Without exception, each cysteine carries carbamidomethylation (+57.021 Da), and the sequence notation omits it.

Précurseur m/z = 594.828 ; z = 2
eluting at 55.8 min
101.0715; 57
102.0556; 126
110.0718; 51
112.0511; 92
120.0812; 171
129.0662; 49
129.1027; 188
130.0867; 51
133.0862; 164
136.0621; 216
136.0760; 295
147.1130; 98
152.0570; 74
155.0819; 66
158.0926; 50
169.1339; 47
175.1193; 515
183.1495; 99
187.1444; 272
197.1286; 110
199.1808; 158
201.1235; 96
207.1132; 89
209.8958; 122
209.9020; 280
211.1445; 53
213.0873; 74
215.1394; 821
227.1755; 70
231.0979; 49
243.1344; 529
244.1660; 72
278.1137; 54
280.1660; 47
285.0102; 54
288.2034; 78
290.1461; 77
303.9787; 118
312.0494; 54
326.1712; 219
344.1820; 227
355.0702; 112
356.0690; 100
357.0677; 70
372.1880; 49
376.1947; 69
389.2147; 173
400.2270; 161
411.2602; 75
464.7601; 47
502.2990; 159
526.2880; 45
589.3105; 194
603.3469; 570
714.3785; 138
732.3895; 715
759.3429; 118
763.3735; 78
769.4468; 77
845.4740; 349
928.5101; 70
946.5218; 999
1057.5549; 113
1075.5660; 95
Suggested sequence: LETLETIVDR
Est. probability: 99%
Mods: none | Matched intensity: 58% | Cleavages seen: 9 of 9 | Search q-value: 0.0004 | Protein: 5'-AMP-activated protein kinase subunit gamma-2 (Prkag2, Q91WG5) | Neutral mass: 1187.641 Da
Assigned peaks:
102.0556: immonium E
158.0926: y1-NH3
175.1193: y1
213.0873: ET-H2O internal
215.1394: a2
231.0979: ET internal
243.1344: b2
290.1461: y2
326.1712: b3-H2O
344.1820: b3
372.1880: y3-NH3
389.2147: y3
464.7601: y8-H2O²⁺
502.2990: y4
603.3469: y5
714.3785: y6-H2O
732.3895: y6
845.4740: y7
928.5101: y8-H2O
946.5218: y8
1057.5549: y9-H2O
1075.5660: y9

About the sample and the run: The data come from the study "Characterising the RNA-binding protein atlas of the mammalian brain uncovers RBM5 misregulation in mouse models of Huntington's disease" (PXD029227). The specimen is from Mus musculus. Sample details: material: brain hemisphere dissociated cells; genotype: wild type (R6/2 littermate); treatment: UV cross-linked (254 nm); extract: oligo(dT) pull-down of RNA-bound peptides; method: Q Exactive HF, C18 nanoLC, DDA. Digestion of the proteins employed trypsin. Fragmentation: HCD.